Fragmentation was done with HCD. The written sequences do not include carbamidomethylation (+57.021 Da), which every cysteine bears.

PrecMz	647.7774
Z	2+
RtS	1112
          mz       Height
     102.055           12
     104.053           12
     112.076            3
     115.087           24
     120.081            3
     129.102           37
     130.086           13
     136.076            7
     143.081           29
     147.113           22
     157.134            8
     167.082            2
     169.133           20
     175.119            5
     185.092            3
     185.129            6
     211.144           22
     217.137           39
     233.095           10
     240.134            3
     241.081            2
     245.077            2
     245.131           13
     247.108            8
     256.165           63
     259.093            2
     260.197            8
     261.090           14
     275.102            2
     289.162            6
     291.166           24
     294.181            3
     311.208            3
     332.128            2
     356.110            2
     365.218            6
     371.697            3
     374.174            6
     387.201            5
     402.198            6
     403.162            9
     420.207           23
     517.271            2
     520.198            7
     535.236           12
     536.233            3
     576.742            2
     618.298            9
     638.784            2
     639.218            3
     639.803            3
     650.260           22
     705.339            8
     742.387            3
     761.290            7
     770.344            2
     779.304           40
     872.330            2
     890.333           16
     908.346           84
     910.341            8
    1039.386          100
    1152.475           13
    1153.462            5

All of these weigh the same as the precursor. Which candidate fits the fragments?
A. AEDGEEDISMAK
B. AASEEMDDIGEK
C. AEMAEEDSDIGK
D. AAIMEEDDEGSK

Pick D, AAIMEEDDEGSK. Looking at matched b and y ions, we get 1 for A, 4 for B, 3 for C and 14 for D.

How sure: 99%
Identified fragments: imm E = 102.055, imm M = 104.053, a2 = 115.087, y1-H2O = 129.102, y1-NH3 = 130.086, b2 = 143.081, y1 = 147.113, int AI-CO = 157.134, int AI = 185.129, int IM-CO = 217.137, int ME-CO = 233.095, int EE-H2O = 241.081, int ED = 245.077, int IM = 245.131, b3 = 256.165, int EE = 259.093, int ME = 261.090, y3 = 291.166, int IME = 374.174, b4 = 387.201, y4-H2O = 402.198, y4 = 420.207, y9²⁺ = 520.198, y5 = 535.236, y10²⁺ = 576.742, y6 = 650.260, y7-H2O = 761.290, y7 = 779.304, y8-H2O = 890.333, y8 = 908.346, y9 = 1039.386, y10 = 1152.475